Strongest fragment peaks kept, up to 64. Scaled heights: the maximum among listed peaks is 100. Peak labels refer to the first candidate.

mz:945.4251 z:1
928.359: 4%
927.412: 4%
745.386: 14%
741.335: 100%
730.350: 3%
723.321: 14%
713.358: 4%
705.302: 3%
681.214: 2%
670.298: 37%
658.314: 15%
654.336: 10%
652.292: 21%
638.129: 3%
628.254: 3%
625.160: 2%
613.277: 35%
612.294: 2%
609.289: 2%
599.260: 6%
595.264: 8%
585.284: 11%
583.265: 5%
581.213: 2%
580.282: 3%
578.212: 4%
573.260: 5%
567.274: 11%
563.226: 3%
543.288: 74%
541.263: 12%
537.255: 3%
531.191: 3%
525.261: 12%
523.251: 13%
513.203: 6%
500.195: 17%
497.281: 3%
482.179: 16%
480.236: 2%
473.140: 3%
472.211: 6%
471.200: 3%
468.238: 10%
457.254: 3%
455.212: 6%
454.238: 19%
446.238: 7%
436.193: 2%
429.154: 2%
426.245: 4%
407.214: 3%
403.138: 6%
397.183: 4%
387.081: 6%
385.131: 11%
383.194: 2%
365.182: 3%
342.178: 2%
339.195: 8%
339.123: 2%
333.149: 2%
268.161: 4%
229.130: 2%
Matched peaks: 333.149 y3+ +GAW, 446.238 y4+ +L, 543.288 y5+ +P, 658.314 y6+ +D, 403.138 b4+, 500.195 b5+ +P, 613.277 b6+ +L, 670.298 b7+ +G, 741.335 b8+ +A, 385.131 b4-H2O+, 482.179 b5-H2O+, 595.264 b6-H2O+, 652.292 b7-H2O+, 723.321 b8-H2O+, 585.284 a6+, 927.412 precursor-H2O+, 268.161 int PLG, 339.195 int PLGA, 383.194 int DPLG
Sequence: ESADPLGAW
Reliability: 0.99
Other contenders: none close
PTMs: none; Formula: C42H60N10O15; Precursor error: -6.5 ppm; Matched intensity: 64%; Source protein: Plectin (PLEC, Q15149); Protein's organism: Homo sapiens; Precursor neutral mass: 944.418 Da; Stretches of unproven order: E1-A3

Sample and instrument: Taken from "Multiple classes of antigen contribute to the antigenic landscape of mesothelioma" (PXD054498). The material is from Homo sapiens. Conditions of this sample: material: pleural effusion cells; clinical group: epithelioid malignant pleural mesothelioma; extract: HLA class I peptides (W6/32 immunoprecipitation). The peptides were not produced by a protease digestion step. Instrument | Bruker Daltonics timsTOF series.